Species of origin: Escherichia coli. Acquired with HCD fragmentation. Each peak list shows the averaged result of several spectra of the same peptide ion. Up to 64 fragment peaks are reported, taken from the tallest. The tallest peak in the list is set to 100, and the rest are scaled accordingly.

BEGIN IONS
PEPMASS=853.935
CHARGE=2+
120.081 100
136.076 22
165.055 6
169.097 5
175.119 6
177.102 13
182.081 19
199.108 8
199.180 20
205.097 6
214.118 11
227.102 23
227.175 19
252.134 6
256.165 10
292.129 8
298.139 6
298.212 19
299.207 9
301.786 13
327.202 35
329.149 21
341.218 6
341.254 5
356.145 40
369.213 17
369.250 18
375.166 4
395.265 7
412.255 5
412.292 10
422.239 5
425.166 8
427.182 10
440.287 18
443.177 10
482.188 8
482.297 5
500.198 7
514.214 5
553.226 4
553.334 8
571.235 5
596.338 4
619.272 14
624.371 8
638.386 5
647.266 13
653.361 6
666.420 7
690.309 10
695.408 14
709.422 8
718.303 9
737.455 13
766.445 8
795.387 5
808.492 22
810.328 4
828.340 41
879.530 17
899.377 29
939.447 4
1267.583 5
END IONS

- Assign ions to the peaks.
  120.08 -> Imm-F | 136.08 -> Imm-Y | 169.10 -> int. AP | 177.10 -> int. GF-CO | 182.08 -> y1 | 199.11 -> int. PT | 199.18 -> a2 | 205.10 -> int. GF | 214.12 -> int. AAA | 227.10 -> int. PE | 227.18 -> b2 | 256.17 -> int. IAA | 292.13 -> int. SGF | 298.14 -> int. APE | 298.21 -> b3 | 327.20 -> int. IAAA | 329.15 -> y2 | 341.25 -> a4 | 356.15 -> int. PEE | 369.21 -> int. PTAV | 369.25 -> b4 | 412.29 -> a5 | 427.18 -> int. APEE | 440.29 -> b5 | 443.18 -> int. PEES | 500.20 -> int. PEESG | 638.39 -> b7 | 647.27 -> int. PEESGF | 709.42 -> b8 | 808.49 -> b9 | 810.33 -> y7-H2O | 828.34 -> y7 | 879.53 -> b10 | 899.38 -> y8 | 1267.58 -> y12

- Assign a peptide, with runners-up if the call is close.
  LIAAAPTAVAPEESGFY
Confidence in the match: 0.99

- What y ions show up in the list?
  y1, y2, y7, y8 and y12.

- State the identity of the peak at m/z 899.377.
  The peak at m/z 899.377 is y8: the last 8 residues (APEESGFY), charge 1+.

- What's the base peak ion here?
  The signal at m/z 120.081 corresponds to Imm-F, namely the immonium ion of phenylalanine.